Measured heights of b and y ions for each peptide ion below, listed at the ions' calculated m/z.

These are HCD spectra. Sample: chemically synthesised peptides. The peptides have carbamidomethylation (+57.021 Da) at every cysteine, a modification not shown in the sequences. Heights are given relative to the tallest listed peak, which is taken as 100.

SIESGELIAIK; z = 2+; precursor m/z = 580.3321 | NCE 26
#1 [147.113] 10 y1
#2 [201.123] 75 b2
#3 [260.197] 5 y2
#4 [330.166] 15 b3
#5 [331.234] 21 y3
#6 [343.726] 1 y6²⁺
#7 [372.237] 1 y7²⁺
#8 [415.753] 1 y8²⁺
#9 [417.198] 3 b4
#10 [444.318] 8 y4
#11 [474.219] 1 b5
#12 [480.274] 4 y9²⁺
#13 [536.816] 2 y10²⁺
#14 [557.402] 9 y5
#15 [603.262] 1 b6
#16 [686.445] 4 y6
#17 [716.346] 1 b7
#18 [743.466] 18 y7
#19 [829.430] 1 b8
#20 [830.498] 47 y8
#21 [900.467] 1 b9
#22 [959.541] 100 y9
#23 [1013.551] 1 b10

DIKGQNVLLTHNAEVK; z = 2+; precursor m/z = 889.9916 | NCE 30
#1 [147.113] 6 y1
#2 [229.118] 5 b2
#3 [246.181] 26 y2
#4 [357.213] 13 b3
#5 [375.224] 6 y3
#6 [414.235] 7 b4
#7 [446.261] 16 y4
#8 [542.293] 18 b5
#9 [560.304] 22 y5
#10 [656.336] 7 b6
#11 [667.365] 4 b12²⁺
#12 [697.363] 35 y6
#13 [702.883] 21 b13²⁺
#14 [711.889] 34 y13²⁺
#15 [755.405] 19 b7
#16 [767.405] 55 b14²⁺
#17 [775.936] 100 y14²⁺
#18 [798.410] 58 y7
#19 [816.939] 38 b15²⁺
#20 [832.478] 66 y15²⁺
#21 [868.489] 15 b8
#22 [911.495] 48 y8
#23 [981.573] 14 b9
#24 [1024.579] 71 y9
#25 [1082.620] 4 b10
#26 [1123.647] 23 y10
#27 [1219.679] 12 b11
#28 [1237.690] 30 y11
#29 [1365.749] 14 y12
#30 [1422.770] 53 y13
#31 [1533.802] 15 b14

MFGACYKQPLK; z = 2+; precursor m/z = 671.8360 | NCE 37
#1 [147.113] 56 y1
#2 [260.197] 27 y2
#3 [279.116] 43 b2
#4 [336.138] 72 b3
#5 [357.250] 100 y3
#6 [407.175] 8 b4
#7 [468.752] 16 y7²⁺
#8 [485.308] 13 y4
#9 [504.271] 9 y8²⁺
#10 [532.781] 20 y9²⁺
#11 [567.205] 3 b5
#12 [606.316] 17 y10²⁺
#13 [613.403] 23 y5
#14 [730.269] 3 b6
#15 [776.466] 24 y6
#16 [858.364] 4 b7
#17 [936.497] 24 y7
#18 [986.422] 14 b8
#19 [1007.534] 8 y8
#20 [1064.556] 39 y9
#21 [1211.624] 6 y10

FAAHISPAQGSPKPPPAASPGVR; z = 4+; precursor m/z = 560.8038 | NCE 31
#1 [175.119] 9 y1
#2 [214.634] 51 y4²⁺
#3 [219.113] 6 b2
#4 [258.150] 15 y5²⁺
#5 [274.187] 3 y2
#6 [290.150] 2 b3
#7 [314.166] 6 b6²⁺
#8 [331.209] 20 y3
#9 [362.692] 22 b7²⁺
#10 [377.714] 4 y8²⁺
#11 [398.211] 14 b8²⁺
#12 [426.240] 13 y9²⁺
#13 [427.209] 15 b4
#14 [428.262] 100 y4
#15 [431.563] 2 b13³⁺
#16 [462.240] 20 b9²⁺
#17 [463.914] 13 b14³⁺
#18 [474.767] 47 y10²⁺
#19 [490.751] 12 b10²⁺
#20 [496.265] 9 b15³⁺
#21 [506.279] 4 y16³⁺
#22 [515.294] 47 y5
#23 [534.267] 7 b11²⁺
#24 [538.630] 2 y17³⁺
#25 [538.814] 2 y11²⁺
#26 [540.293] 26 b5
#27 [552.295] 20 b17³⁺
#28 [586.331] 47 y6
#29 [587.341] 22 y12²⁺
#30 [627.325] 38 b6
#31 [630.857] 5 y13²⁺
#32 [637.336] 32 b20³⁺
#33 [646.841] 23 b13²⁺
#34 [657.368] 24 y7
#35 [659.367] 30 y14²⁺
#36 [695.367] 27 b14²⁺
#37 [723.397] 13 y15²⁺
#38 [724.378] 5 b7
#39 [743.894] 3 b15²⁺
#40 [754.421] 23 y8
#41 [758.915] 4 y16²⁺
#42 [792.420] 3 b16²⁺
#43 [795.415] 35 b8
#44 [807.442] 3 y17²⁺
#45 [827.939] 29 b17²⁺
#46 [850.958] 2 y18²⁺
#47 [851.473] 12 y9
#48 [863.457] 14 b18²⁺
#49 [906.973] 3 b19²⁺
#50 [907.500] 2 y19²⁺
#51 [923.473] 6 b9
#52 [948.526] 36 y10
#53 [980.495] 6 b10
#54 [1067.527] 15 b11
#55 [1292.675] 3 b13

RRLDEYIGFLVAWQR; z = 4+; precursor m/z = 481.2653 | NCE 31
#1 [175.119] 8 y1
#2 [245.132] 2 y3²⁺
#3 [271.164] 5 b4²⁺
#4 [280.651] 3 y4²⁺
#5 [303.178] 10 y2
#6 [330.185] 2 y5²⁺
#7 [335.685] 3 b5²⁺
#8 [417.217] 5 b6²⁺
#9 [460.261] 1 y7²⁺
#10 [473.759] 3 b7²⁺
#11 [488.772] 1 y8²⁺
#12 [489.257] 31 y3
#13 [502.270] 44 b8²⁺
#14 [541.320] 3 b4
#15 [560.294] 66 y4
#16 [575.804] 100 b9²⁺
#17 [632.346] 68 b10²⁺
#18 [659.362] 27 y5
#19 [681.880] 14 b11²⁺
#20 [717.399] 4 b12²⁺
#21 [772.446] 3 y6
#22 [1003.532] 2 b8
#23 [1150.600] 2 b9

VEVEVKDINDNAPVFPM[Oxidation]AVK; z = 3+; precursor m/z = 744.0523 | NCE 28
#1 [147.113] 7 y1
#2 [229.118] 61 b2
#3 [246.181] 1 y2
#4 [317.218] 2 y3
#5 [328.187] 13 b3
#6 [354.691] 2 y6²⁺
#7 [452.752] 78 y8²⁺
#8 [457.229] 14 b4
#9 [488.270] 4 y9²⁺
#10 [513.777] 2 b9²⁺
#11 [556.298] 7 b5
#12 [561.307] 32 y5
#13 [571.290] 9 b10²⁺
#14 [628.312] 9 b11²⁺
#15 [663.830] 22 b12²⁺
#16 [684.393] 2 b6
#17 [708.375] 35 y6
#18 [712.357] 4 b13²⁺
#19 [799.420] 7 b7
#20 [807.443] 15 y7
#21 [837.930] 4 y15²⁺
#22 [887.464] 5 y16²⁺
#23 [904.496] 100 y8
#24 [912.504] 6 b8
#25 [951.985] 6 y17²⁺
#26 [975.533] 8 y9
#27 [992.988] 4 b18²⁺
#28 [1001.519] 14 y18²⁺
#29 [1026.547] 4 b9
#30 [1089.576] 3 y10
#31 [1141.573] 9 b10
#32 [1204.603] 3 y11
#33 [1255.616] 4 b11
#34 [1326.654] 11 b12

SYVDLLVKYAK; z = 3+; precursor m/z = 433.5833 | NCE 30
#1 [147.113] 25 y1
#2 [218.150] 14 y2
#3 [251.103] 40 b2
#4 [304.692] 3 y5²⁺
#5 [350.171] 1 b3
#6 [361.234] 16 y6²⁺
#7 [381.213] 41 y3
#8 [417.776] 58 y7²⁺
#9 [465.198] 3 b4
#10 [475.289] 58 y8²⁺
#11 [509.308] 51 y4
#12 [524.824] 75 y9²⁺
#13 [578.282] 1 b5
#14 [606.355] 6 y10²⁺
#15 [608.377] 100 y5
#16 [721.461] 80 y6
#17 [834.545] 42 y7
#18 [949.572] 55 y8
#19 [1048.640] 1 y9

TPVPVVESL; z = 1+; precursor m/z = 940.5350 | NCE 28
#1 [199.108] 5 b2
#2 [219.134] 3 y2
#3 [298.176] 18 b3
#4 [348.177] 2 y3
#5 [395.229] 7 b4
#6 [447.245] 7 y4
#7 [494.297] 19 b5
#8 [593.366] 28 b6
#9 [643.366] 100 y6
#10 [722.408] 20 b7
#11 [742.435] 7 y7
#12 [809.440] 9 b8
#13 [839.487] 3 y8